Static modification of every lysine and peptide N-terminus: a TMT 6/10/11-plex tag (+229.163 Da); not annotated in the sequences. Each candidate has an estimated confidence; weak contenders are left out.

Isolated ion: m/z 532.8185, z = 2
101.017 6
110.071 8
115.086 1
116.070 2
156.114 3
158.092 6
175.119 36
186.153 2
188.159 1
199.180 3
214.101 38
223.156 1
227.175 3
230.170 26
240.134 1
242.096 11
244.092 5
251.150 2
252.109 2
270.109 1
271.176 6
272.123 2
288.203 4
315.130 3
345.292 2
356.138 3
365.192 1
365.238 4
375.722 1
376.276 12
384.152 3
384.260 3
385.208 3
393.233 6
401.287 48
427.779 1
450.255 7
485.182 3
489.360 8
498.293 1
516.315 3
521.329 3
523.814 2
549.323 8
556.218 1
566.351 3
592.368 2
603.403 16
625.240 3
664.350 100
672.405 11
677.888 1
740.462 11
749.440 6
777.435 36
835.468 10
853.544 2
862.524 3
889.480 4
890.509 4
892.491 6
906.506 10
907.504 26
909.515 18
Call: YGVDLIR (confidence 99%)
PTMs: only the fixed ones
Formula: C46[13C]4H82N11[15N]O13
Calculated monoisotopic mass: 1063.6229 Da
Error: -0.4 ppm
Explained intensity: 57%
Bond coverage: 6 of 6
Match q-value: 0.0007
Protein: WD repeat-containing protein 82 (WDR82, A0A8C0TCN1)
Protein's organism: Canis lupus
Measured neutral mass: 1063.622 Da
Peaks accounted for: b4 at 664.350, y3 at 401.287, y1 at 175.119, b5 at 777.435, intact tag at 230.170, y6 at 672.405, b3 at 549.323, b2 at 450.255, b1 at 393.233, y1-NH3 at 158.092, y2-NH3 at 271.176, a5 at 749.440, a1 at 365.238, y2 at 288.203, y4 at 516.315, a3 at 521.329, int GVDL at 385.208, int LI-CO at 199.180, y3-NH3 at 384.260, int LI at 227.175, prec-H2O 2+ at 523.814, int GVD at 272.123

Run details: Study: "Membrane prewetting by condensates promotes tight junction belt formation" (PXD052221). Source organism: Canis lupus familiaris. The sample: strain: MDCK-II. Proteins were proteolysed with trypsin. The mass spectrometer used for acquisition was Orbitrap Fusion Lumos.